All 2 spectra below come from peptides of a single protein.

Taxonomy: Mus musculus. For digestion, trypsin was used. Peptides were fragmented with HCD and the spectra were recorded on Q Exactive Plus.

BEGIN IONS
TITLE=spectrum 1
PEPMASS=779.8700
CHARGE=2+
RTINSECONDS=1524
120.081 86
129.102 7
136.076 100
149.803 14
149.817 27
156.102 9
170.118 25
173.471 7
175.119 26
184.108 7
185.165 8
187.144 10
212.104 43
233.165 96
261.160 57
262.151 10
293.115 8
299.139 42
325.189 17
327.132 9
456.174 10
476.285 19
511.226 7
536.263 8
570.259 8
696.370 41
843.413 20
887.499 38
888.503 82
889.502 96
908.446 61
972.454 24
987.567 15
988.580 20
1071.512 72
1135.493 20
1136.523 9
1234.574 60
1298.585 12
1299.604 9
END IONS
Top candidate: FLYYEM[Oxidation]GYK[hydroxyisobutyryl]SR, 90%
Ion assignments: 120.081 is immonium F, 136.076 is immonium Y, 175.119 is y(1), 233.165 is a(2), 261.160 is b(2), 262.151 is y(2), 293.115 is int. YE, 299.139 is int. YY-CO, 327.132 is int. YY, 456.174 is int. YYE, 476.285 is y(3), 696.370 is y(5), 843.413 is y(6), 908.446 is y(7)-CH4SO, 972.454 is y(7), 1071.512 is y(8)-CH4SO, 1234.574 is y(9)-CH4SO, 1298.585 is y(9)

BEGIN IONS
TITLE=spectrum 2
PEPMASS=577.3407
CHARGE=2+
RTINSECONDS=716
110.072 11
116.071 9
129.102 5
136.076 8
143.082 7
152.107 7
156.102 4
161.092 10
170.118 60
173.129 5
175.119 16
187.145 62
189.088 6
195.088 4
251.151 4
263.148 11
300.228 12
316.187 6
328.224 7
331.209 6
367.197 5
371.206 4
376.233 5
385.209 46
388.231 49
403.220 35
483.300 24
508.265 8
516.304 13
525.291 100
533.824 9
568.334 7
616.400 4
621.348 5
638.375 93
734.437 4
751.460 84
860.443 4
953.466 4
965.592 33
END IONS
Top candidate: STK[hydroxyisobutyryl]LIHGGVR, 90%
Ion assignments: 110.072 is immonium H, 161.092 is a(2), 175.119 is y(1), 189.088 is b(2), 195.088 is int. HG, 251.151 is int. IH, 263.148 is y(5)²⁺, 300.228 is int. K[hydroxyisobutyryl]L-CO, 316.187 is int. TK[hydroxyisobutyryl], 328.224 is int. K[hydroxyisobutyryl]L, 331.209 is y(3), 371.206 is y(4)-NH3, 376.233 is y(7)²⁺, 385.209 is b(3)-H2O, 388.231 is y(4), 403.220 is b(3), 483.300 is y(8)²⁺, 508.265 is y(5)-NH3, 516.304 is b(4), 525.291 is y(5), 533.824 is y(9)²⁺, 568.334 is prec-H2O²⁺, 621.348 is y(6)-NH3, 638.375 is y(6), 734.437 is y(7)-NH3, 751.460 is y(7), 965.592 is y(8)

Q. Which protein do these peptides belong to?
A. Glycerol-3-phosphate dehydrogenase, mitochondrial (Gpd2, Q64521).

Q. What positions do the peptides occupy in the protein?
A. STKLIHGGVR (111-120), FLYYEMGYKSR (598-608).

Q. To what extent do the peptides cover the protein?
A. 21 of 727 residues, which is 3%.